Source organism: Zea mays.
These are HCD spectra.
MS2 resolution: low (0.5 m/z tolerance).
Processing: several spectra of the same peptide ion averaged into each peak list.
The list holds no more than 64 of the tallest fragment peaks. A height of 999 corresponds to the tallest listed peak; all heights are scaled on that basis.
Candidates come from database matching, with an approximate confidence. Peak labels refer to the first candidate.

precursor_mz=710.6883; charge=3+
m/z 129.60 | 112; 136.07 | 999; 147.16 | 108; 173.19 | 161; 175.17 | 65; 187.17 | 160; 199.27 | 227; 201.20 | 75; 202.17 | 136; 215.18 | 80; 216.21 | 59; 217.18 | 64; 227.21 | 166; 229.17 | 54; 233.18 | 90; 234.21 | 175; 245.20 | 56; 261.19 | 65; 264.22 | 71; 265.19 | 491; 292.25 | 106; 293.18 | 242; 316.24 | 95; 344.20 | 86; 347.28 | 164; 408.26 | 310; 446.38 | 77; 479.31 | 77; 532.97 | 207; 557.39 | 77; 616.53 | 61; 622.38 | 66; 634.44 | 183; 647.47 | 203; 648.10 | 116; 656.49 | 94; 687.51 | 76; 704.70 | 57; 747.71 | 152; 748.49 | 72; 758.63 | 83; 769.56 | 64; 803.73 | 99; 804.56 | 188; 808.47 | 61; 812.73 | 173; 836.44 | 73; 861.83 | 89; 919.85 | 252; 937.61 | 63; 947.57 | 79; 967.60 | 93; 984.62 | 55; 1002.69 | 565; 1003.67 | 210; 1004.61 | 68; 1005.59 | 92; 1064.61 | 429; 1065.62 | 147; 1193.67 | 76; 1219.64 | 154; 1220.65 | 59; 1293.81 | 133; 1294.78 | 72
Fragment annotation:
136.07,imm(Y)
147.16,y1
217.18,y2-NH3
234.21,y2
265.19,a2
293.18,b2
344.20,y7 2+
347.28,y3
408.26,b3
446.38,y4
479.31,a4
616.53,y6
647.47,y13 2+
656.49,y19 3+
687.51,y7
758.63,y8
803.73,y16-H2O 2+
812.73,y16 2+
861.83,y17 2+
919.85,y18 2+
1002.69,y10
1003.67,y10 13C
1293.81,y13
1294.78,y13 13C
What it could be:
* YEDVESNPGHPFAAGLVLSK, very high
PTMs: none
Formula: C96H144N24O31
Theoretical neutral mass: 2129.0429 Da
Matched intensity: 53%